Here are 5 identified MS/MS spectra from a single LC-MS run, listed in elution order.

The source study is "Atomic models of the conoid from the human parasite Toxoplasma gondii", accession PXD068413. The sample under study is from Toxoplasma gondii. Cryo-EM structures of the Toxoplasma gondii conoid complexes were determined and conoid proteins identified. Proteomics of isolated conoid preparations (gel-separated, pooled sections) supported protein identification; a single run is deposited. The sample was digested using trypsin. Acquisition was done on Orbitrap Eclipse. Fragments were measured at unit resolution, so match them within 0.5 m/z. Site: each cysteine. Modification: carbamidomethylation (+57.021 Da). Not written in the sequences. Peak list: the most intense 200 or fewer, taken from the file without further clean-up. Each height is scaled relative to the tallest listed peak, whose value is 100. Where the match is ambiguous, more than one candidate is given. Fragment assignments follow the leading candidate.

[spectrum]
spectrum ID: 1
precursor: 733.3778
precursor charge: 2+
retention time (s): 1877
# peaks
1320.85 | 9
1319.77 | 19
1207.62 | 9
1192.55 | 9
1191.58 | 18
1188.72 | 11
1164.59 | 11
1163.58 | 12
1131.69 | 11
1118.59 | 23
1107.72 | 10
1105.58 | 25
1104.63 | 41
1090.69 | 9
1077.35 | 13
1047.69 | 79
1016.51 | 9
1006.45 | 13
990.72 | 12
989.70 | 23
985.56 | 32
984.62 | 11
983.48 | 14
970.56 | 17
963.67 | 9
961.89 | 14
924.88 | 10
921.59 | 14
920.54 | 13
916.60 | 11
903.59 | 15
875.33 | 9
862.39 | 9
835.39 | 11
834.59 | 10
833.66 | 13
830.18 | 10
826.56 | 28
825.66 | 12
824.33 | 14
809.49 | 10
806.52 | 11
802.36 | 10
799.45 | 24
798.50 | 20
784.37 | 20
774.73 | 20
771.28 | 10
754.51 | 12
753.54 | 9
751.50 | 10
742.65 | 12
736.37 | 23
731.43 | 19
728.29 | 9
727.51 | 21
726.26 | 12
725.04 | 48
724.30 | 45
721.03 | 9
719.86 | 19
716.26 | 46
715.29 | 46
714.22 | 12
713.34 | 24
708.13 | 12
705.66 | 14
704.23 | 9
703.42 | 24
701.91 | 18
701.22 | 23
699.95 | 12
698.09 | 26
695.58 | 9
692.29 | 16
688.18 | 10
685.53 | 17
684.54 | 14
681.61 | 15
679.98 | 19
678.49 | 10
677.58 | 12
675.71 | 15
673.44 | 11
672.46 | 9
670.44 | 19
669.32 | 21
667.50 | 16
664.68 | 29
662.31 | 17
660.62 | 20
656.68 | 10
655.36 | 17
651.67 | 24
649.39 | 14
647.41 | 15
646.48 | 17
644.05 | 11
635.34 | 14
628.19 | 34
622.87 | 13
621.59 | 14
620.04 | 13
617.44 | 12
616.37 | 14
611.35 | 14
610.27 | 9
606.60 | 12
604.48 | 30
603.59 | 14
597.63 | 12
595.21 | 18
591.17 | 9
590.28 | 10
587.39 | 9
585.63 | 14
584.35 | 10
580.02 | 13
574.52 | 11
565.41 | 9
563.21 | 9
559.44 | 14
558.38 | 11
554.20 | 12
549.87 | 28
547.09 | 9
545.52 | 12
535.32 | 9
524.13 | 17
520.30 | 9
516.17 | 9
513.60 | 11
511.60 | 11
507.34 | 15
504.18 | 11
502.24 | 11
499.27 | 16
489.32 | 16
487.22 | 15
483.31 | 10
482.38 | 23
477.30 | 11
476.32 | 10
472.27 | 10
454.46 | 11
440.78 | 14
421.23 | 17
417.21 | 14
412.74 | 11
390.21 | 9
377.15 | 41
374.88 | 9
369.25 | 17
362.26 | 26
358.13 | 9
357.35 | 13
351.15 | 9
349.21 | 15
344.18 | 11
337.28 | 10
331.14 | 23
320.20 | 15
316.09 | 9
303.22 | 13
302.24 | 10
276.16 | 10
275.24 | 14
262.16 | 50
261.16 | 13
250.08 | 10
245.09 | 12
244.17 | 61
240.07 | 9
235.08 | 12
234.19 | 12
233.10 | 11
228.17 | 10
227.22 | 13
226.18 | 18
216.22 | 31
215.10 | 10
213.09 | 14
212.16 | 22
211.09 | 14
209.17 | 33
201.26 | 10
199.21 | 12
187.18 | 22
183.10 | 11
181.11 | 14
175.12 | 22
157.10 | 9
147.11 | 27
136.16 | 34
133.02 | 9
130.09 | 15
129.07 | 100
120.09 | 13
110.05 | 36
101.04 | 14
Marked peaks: 147.11 y1 +K, 275.24 y2 +K, 362.26 y3 +S, 477.30 y4 +D, 983.48 y8, 320.20 b2 +YR, 727.51 b5 +YPF, 826.56 b6 +V, 1104.63 b8 +YD, 1191.58 b9 +S, 1319.77 b10 +K, 129.07 y1-18, 302.24 b2-18, 303.22 b2-17, 724.30 precursor-18^2, 120.09 imm(F), 1105.58 b8 13C, 1192.55 b9 13C, 1320.85 b10 13C
Candidate: YRYPFVYDSKK
Match confidence: almost certain, 99%
Modified residues: none; Monoisotopic mass: 1464.7402 Da; Mass error: +0.6 ppm; Cleavages seen: 8 of 10; Protein match: Apical membrane antigen AMA1 (TGME49_255260, S8GKS3); Organism: Toxoplasma gondii

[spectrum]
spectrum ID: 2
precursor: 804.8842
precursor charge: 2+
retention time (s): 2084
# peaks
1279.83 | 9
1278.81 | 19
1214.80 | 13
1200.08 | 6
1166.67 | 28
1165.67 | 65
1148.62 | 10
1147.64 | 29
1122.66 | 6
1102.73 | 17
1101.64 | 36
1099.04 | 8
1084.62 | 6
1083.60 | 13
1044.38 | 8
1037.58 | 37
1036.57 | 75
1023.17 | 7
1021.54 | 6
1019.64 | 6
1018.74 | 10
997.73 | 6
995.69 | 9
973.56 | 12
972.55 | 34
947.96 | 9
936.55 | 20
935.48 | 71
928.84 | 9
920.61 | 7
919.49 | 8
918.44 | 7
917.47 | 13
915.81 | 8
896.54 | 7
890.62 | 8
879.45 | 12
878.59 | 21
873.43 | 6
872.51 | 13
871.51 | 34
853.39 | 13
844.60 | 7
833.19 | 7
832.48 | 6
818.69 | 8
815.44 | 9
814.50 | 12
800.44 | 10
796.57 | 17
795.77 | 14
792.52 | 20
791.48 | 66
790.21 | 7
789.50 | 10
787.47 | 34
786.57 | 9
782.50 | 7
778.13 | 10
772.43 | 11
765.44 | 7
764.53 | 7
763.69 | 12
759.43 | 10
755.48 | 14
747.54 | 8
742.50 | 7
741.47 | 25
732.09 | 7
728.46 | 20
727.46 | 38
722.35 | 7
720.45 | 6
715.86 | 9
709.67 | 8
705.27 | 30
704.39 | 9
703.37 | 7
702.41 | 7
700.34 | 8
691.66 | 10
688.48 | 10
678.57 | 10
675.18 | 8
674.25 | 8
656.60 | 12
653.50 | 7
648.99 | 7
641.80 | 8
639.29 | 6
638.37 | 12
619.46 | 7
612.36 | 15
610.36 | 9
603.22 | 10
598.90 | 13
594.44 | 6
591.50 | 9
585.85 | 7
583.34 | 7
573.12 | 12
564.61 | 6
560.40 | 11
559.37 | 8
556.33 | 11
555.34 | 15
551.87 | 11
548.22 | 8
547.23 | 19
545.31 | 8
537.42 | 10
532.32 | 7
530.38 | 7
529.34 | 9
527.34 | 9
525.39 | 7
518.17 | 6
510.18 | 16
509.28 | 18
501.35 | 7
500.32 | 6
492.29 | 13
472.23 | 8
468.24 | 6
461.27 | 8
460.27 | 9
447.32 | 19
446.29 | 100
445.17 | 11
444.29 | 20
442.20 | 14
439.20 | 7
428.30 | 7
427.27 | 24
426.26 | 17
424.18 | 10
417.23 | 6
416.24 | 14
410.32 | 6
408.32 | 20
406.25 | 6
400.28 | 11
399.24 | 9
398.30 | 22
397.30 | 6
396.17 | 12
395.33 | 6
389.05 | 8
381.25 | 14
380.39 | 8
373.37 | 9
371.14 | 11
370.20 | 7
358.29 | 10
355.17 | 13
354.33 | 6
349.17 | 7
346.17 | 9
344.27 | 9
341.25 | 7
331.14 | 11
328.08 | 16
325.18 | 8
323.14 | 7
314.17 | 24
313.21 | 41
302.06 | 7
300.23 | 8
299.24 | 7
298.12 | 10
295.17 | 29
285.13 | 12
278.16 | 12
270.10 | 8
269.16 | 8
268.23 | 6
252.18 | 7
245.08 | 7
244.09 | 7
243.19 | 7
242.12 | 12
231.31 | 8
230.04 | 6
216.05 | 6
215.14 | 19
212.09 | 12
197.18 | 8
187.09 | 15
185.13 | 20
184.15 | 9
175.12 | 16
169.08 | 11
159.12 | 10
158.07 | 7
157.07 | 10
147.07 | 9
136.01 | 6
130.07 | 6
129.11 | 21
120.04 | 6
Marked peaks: 278.16 y2 +MK, 349.17 y3 +A, 446.29 y4 +P, 791.48 y7 +PM[+15.9949]T, 878.59 y8 +S, 935.48 y9 +G, 1036.57 y10 +T, 1165.67 y11 +E, 583.34 y11^2, 1278.81 y12 +L, 129.11 b2 +AG, 331.14 b4 +TT, 444.29 b5 +L, 529.34 y5-18, 917.47 y9-18, 212.09 b3-18, 313.21 b4-18, 426.26 b5-18, 555.34 b6-18, 800.44 b9-18, 447.32 y4 13C, 792.52 y7 13C, 879.45 y8 13C, 936.55 y9 13C, 1037.58 y10 13C, 1166.67 y11 13C, 1279.83 y12 13C
Candidate: AGTTLETGSPM[+15.9949]TPAMK
Match confidence: almost certain, 99%
Modified residues: oxidation on M11; Monoisotopic mass: 1607.7535 Da; Mass error: +0.2 ppm; Cleavages seen: 10 of 15; Protein match: Uncharacterized protein (TGME49_320030, A0A125YRH1); Organism: Toxoplasma gondii

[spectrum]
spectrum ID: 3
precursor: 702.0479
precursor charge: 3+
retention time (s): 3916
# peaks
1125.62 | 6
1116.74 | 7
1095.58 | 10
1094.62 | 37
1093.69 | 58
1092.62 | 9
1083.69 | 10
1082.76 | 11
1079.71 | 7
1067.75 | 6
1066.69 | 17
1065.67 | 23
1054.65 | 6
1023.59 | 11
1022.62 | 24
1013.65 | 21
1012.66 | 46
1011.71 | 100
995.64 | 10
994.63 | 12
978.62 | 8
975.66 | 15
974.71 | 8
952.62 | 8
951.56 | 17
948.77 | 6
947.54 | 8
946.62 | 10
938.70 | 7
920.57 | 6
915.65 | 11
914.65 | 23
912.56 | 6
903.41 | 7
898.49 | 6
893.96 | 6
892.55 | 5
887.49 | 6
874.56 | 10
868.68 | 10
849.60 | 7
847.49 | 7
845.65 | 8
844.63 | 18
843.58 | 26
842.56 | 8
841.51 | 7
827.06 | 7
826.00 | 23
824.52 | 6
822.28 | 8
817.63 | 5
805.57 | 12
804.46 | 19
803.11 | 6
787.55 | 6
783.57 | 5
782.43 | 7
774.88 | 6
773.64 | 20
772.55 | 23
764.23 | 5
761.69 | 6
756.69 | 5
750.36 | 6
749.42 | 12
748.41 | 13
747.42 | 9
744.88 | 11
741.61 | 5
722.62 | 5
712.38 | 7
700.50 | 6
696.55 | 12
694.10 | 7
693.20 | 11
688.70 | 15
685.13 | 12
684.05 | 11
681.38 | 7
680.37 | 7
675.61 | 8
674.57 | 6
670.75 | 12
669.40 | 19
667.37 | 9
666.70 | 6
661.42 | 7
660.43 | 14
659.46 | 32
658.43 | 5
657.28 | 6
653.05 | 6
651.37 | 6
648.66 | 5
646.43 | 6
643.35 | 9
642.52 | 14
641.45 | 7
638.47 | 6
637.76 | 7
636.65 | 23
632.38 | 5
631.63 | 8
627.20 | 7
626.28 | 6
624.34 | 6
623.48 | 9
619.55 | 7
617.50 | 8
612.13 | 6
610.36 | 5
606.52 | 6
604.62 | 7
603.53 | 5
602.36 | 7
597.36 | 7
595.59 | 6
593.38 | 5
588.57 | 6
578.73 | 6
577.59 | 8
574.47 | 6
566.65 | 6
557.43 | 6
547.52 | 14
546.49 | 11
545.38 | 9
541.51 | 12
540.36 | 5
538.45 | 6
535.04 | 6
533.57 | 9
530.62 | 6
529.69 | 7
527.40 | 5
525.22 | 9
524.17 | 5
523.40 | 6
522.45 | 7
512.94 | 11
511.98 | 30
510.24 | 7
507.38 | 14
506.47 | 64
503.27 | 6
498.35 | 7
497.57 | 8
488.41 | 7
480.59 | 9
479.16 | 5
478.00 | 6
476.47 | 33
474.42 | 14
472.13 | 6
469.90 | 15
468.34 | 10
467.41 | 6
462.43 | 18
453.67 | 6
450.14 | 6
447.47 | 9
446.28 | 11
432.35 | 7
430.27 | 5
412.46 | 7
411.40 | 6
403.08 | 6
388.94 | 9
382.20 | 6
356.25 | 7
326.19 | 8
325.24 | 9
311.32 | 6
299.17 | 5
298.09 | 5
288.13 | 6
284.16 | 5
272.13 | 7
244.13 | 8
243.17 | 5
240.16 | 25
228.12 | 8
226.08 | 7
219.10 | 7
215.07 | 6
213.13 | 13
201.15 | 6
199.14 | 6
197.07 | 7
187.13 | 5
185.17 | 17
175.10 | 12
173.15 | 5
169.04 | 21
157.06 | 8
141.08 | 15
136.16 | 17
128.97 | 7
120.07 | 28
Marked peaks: 446.28 y4, 545.38 y5 +V, 659.46 y6 +N, 772.55 y7 +I, 843.58 y8 +A, 914.65 y9 +A, 1011.71 y10 +P, 506.47 y10^2, 1082.76 y11 +A, 577.59 y12^2 +A, 356.25 b3 +AQR, 540.36 b5 +PS, 804.46 b7 +TY, 951.56 b8 +F, 476.47 b8^2, 1022.62 b9 +A, 511.98 b9^2, 1093.69 b10 +A, 547.52 b10^2, 994.63 a9 or y10-17, 120.07 imm(F), 136.16 imm(Y), 660.43 y6 13C, 805.57 b7 13C, 844.63 y8 13C, 915.65 y9 13C, 952.62 b8 13C, 1012.66 y10 13C, 1023.59 b9 13C, 1094.62 b10 13C
Candidate: AQRPSTYFAAPAAINVTAVR
Match confidence: almost certain, 99%
Modified residues: none; Monoisotopic mass: 2103.1225 Da; Mass error: -0.3 ppm; Cleavages seen: 12 of 19; Protein match: IQ calmodulin-binding motif domain-containing protein (TGME49_285150, S8GGF3); Organism: Toxoplasma gondii

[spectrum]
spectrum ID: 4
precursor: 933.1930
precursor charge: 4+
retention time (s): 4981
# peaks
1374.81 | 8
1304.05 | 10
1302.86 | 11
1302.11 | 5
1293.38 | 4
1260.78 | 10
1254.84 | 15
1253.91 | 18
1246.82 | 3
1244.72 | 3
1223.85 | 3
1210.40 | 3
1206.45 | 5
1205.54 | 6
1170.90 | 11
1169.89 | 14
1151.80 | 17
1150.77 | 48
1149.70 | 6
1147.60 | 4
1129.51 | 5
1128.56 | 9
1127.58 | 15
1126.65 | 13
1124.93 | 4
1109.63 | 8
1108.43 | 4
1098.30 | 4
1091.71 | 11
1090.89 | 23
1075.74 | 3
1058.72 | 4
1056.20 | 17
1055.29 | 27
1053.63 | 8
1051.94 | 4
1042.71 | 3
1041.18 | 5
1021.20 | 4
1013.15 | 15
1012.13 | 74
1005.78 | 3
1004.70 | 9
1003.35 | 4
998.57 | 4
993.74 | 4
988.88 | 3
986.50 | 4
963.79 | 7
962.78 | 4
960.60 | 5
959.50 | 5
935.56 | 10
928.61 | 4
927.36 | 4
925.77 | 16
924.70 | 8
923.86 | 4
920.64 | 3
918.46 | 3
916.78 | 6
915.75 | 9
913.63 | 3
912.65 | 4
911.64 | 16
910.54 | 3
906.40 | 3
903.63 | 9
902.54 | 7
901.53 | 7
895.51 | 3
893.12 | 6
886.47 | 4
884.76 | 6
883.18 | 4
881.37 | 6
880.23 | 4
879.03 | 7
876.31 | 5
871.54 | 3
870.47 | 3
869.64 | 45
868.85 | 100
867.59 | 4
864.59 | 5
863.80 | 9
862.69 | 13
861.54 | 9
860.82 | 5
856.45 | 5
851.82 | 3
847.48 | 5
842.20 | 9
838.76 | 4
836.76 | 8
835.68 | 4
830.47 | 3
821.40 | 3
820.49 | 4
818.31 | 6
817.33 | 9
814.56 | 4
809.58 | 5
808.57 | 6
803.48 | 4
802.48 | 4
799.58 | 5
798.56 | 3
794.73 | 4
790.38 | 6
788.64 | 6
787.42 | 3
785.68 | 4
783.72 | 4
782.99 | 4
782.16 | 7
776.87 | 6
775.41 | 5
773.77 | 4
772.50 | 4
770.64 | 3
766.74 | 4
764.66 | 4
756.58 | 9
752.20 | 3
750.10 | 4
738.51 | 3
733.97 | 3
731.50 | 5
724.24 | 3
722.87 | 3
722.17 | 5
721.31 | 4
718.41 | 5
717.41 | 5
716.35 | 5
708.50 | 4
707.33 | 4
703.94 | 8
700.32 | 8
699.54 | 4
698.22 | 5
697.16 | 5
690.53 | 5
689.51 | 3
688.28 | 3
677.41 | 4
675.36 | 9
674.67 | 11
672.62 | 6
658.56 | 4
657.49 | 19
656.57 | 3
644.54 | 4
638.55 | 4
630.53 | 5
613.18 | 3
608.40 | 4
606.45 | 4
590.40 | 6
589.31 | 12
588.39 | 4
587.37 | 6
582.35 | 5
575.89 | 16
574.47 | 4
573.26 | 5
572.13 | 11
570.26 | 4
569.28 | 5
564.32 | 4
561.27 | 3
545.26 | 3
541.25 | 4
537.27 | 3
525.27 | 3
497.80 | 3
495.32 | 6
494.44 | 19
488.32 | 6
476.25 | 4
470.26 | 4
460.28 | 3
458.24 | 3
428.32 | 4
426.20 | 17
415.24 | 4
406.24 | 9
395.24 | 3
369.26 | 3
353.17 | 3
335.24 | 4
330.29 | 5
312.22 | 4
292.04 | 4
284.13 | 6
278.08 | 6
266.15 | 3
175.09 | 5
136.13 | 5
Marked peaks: 175.09 y1 +R, 830.47 y6, 901.53 y7 +A, 572.13 y10^2 +VAA, 817.33 y15^2, 674.67 y19^3, 1055.29 y20^2 +S, 1090.89 y21^2 +A, 1169.89 y23^2 +SA, 1253.91 y25^2 +PA, 868.85 y26^3 +P, 924.70 y28^3 +PA, 787.42 b8, 1127.58 b12, 903.63 b20^2, 426.20 y3-18, 1128.56 b12 13C
Candidate: EAETGVEADGPAPPASAASPGFSAFASDVAAAPECLRR
Match confidence: almost certain, 98%
Modified residues: only the fixed ones; Monoisotopic mass: 3728.7377 Da; Mass error: +1.4 ppm; Cleavages seen: 14 of 37; Protein match: 3-hydroxyacyl-CoA dehydrogenase, NAD binding domain-containing protein (TGME49_232090, A0A125YLX3); Organism: Toxoplasma gondii

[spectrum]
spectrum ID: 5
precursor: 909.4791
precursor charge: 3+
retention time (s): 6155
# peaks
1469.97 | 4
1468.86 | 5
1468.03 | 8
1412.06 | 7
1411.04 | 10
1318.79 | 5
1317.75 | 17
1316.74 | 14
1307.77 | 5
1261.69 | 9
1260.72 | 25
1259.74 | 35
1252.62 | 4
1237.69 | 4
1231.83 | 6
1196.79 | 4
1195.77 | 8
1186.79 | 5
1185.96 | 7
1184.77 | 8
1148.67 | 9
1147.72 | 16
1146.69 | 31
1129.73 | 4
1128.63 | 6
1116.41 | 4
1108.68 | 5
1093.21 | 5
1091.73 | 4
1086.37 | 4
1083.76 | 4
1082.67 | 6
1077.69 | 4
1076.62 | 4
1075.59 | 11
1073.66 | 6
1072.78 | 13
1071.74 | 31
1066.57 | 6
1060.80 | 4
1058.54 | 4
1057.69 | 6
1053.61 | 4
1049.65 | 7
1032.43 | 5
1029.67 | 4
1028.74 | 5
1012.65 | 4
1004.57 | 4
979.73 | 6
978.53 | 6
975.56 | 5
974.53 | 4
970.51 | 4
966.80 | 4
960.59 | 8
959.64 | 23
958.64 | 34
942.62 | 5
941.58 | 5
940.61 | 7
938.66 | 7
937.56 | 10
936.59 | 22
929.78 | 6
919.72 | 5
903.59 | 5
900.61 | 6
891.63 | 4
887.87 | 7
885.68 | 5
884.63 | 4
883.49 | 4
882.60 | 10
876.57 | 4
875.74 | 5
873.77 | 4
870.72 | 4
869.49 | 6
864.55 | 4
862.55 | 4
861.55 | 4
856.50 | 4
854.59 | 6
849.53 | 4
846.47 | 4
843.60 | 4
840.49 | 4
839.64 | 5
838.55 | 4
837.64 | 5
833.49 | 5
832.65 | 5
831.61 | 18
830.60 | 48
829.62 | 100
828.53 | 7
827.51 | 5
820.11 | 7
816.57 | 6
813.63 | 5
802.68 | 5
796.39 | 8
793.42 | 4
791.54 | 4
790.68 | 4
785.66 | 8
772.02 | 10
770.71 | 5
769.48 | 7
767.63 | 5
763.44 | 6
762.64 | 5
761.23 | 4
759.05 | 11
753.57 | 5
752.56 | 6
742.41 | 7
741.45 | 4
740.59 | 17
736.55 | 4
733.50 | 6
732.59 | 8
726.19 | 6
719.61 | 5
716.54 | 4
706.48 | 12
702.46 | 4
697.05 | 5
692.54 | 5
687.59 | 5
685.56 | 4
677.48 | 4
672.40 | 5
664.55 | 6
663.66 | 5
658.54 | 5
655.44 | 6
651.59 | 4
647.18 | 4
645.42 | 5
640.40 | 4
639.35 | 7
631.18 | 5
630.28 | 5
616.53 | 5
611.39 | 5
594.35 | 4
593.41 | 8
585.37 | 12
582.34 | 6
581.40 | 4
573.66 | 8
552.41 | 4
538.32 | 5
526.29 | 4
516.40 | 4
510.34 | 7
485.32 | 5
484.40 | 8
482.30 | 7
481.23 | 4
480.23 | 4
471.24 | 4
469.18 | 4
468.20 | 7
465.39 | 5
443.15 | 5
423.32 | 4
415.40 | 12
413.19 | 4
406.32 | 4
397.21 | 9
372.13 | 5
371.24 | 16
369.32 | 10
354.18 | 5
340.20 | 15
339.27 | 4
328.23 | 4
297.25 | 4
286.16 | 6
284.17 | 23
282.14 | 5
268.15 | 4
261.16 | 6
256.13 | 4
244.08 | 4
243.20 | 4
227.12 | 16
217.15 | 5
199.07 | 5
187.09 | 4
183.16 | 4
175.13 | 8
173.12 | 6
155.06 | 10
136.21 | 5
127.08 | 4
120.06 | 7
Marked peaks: 175.13 y1 +R, 371.24 y3 +PV, 484.40 y4 +L, 585.37 y5 +T, 732.59 y6 +F, 829.62 y7 +P, 958.64 y8 +E, 1071.74 y9 +L, 1184.77 y10 +L, 1411.04 y12 +PE, 1468.03 y13 +G, 173.12 b2 +TA, 752.56 b7, 1004.57 b9 +HD, 1075.59 b10 +A, 1146.69 b11 +A, 1259.74 b12 +I, 1316.74 b13 +G, 772.02 b15^2 +PE, 415.40 y7^2 or b4-18, 372.13 y3 13C, 830.60 y7 13C, 959.64 y8 13C, 1072.78 y9 13C, 1076.62 b10 13C, 1185.96 y10 13C, 1260.72 b12 13C, 1412.06 y12 13C, 1468.86 y13 13C
Candidate: TALFTAM[+15.9949]HDAAIGPELLEPFTLPVR
Match confidence: almost certain, 99%
Modified residues: oxidation on M7; Monoisotopic mass: 2725.4149 Da; Mass error: +0.2 ppm; Cleavages seen: 16 of 24; Protein match: MYND finger domain-containing protein (TGME49_285810, S8GGU2); Organism: Toxoplasma gondii